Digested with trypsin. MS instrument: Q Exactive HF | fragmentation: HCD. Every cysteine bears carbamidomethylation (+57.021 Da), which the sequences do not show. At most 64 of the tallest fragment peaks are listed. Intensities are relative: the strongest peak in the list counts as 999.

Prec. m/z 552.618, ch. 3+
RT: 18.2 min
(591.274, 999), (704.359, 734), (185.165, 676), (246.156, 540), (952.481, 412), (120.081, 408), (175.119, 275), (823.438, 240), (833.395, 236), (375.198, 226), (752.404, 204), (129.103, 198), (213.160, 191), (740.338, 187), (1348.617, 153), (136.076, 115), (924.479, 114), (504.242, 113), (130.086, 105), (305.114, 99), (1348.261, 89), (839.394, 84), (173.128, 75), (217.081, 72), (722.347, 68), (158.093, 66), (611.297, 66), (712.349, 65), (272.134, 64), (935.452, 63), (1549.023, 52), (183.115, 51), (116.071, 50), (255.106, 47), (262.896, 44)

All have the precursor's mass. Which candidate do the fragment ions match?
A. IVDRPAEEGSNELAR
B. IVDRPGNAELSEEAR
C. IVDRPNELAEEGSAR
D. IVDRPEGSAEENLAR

B fits best.

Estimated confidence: 99%
Peaks accounted for:
ion	m/z
y1	175.119
y2	246.156
y3	375.198
y4	504.242
y5	591.274
y6	704.359
y7	833.395
y13^2	722.347
b2	213.160
b7	752.404
b8	823.438
b9	952.481
y1-17	158.093
b9-17	935.452
a2	185.165
internal SE	217.081
internal DR	272.134